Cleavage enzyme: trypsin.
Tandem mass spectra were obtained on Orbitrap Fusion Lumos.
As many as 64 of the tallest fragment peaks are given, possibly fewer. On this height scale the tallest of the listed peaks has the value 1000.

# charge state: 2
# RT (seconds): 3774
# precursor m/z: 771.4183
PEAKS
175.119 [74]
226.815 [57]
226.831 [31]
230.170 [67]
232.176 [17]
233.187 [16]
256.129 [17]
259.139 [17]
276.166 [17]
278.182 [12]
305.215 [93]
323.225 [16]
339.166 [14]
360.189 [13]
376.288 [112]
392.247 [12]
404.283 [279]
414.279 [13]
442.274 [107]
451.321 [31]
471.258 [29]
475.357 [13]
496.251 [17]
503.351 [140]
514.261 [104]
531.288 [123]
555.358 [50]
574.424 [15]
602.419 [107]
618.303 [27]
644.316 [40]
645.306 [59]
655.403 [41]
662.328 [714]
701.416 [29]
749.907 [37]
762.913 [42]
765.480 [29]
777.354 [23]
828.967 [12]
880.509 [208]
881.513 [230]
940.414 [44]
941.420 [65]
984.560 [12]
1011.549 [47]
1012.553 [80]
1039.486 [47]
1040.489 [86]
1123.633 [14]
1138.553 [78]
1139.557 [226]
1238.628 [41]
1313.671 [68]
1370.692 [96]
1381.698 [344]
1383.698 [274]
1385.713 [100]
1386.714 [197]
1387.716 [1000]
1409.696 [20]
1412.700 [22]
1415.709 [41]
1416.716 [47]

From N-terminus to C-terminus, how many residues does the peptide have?
11 residues.

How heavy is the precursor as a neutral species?
Computed: 1540.822 Da. Method: (m/z − 1.00728) × 2.

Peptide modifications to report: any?
Yes (a TMTpro tag on the N-terminus).

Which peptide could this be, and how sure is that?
{"[TMTpro]-VVVYDMPGTTR": "99%"}

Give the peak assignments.
175.119: y1, 276.166: y2, 531.288: y5, 662.328: y6, 777.354: y7, 940.414: y8, 1039.486: y9, 1138.553: y10, 404.283: b1, 503.351: b2, 602.419: b3, 765.480: b4, 880.509: b5, 1011.549: b6, 259.139: y2-NH3, 360.189: y3-NH3, 514.261: y5-NH3, 644.316: y6-H2O, 645.306: y6-NH3, 376.288: a1, 475.357: a2, 574.424: a3, 256.129: int PGT, 305.215: whole tag, 881.513: b5 M+1